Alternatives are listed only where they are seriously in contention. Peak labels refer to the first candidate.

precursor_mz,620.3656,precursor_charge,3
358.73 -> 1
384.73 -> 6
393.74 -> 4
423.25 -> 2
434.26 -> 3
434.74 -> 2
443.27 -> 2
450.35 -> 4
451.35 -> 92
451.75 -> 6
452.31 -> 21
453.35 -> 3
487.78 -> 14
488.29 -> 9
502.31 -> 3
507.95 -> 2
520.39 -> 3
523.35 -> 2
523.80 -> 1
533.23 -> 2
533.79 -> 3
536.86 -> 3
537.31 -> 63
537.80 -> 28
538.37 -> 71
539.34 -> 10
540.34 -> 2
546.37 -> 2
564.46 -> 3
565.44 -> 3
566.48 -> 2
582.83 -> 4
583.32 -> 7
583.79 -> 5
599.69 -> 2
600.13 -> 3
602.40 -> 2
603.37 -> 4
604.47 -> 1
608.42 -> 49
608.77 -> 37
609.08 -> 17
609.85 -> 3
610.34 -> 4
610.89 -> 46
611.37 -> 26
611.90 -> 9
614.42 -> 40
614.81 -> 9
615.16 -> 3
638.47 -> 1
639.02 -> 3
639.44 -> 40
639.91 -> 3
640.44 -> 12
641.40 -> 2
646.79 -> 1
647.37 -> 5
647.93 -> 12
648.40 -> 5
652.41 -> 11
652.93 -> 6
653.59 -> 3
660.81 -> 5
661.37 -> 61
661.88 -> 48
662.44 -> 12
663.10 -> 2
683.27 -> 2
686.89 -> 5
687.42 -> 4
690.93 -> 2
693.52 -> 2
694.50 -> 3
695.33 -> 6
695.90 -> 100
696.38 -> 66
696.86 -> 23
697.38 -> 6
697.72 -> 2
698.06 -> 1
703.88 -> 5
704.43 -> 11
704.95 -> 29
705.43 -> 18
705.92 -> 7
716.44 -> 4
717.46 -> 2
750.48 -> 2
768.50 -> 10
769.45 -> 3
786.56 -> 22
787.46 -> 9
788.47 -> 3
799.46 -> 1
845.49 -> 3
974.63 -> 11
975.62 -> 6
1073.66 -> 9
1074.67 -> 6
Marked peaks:
  451.35 y(1)
  538.37 y(2)
  639.44 y(3)
  786.56 y(4)
  603.37 b(3)
  716.44 b(4)
  845.49 b(5)
  974.63 b(6)
  487.78 b(6)++
  1073.66 b(7)
  537.31 b(7)++
  610.89 b(8)++
  661.37 b(9)++
  520.39 y(2)-H2O
  768.50 y(4)-H2O
  652.41 b(9)-H2O++
  695.90 b(10)-H2O++
  704.95 b(10)++ or y(10)-H2O++
  614.42 prec-H2O+++
  539.34 y(2) M+1
  604.47 b(3) M+1
  717.46 b(4) M+1
  787.46 y(4) M+1
  975.62 b(6) M+1
  1074.67 b(7) M+1
Suggested sequence: [+304.2071]-QLGIEEVFTSK[+304.2071] [0.99]
Mods: a TMTpro tag on the N-terminus and a TMTpro tag on K11; Formula: C72[13C]14H141N15[15N]4O25; Calculated mass: 1858.0697 Da; Mass error: +2.8 ppm; Share of listed intensity explained: 53%; Cleavages seen: 8 of 10; Source protein: Serpin family A member 3 (SERPINA3, F6SL92); Protein positions: 330-340; Organism: Macaca mulatta; Order not shown by the fragments: Q1-G3

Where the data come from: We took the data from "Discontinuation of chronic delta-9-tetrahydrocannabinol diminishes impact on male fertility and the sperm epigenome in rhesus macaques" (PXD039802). The sample was prepared from Macaca mulatta. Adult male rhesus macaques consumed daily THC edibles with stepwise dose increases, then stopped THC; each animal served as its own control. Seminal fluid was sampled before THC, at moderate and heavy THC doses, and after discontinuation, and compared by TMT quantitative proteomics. Sample conditions: run type: fraction series; material: seminal fluid; mixed conditions: pre-THC, moderate THC, heavy THC and post-discontinuation samples plus pooled reference. Digested with trypsin. Acquisition was done on Orbitrap Fusion. MS2 resolution: low (0.5 m/z tolerance).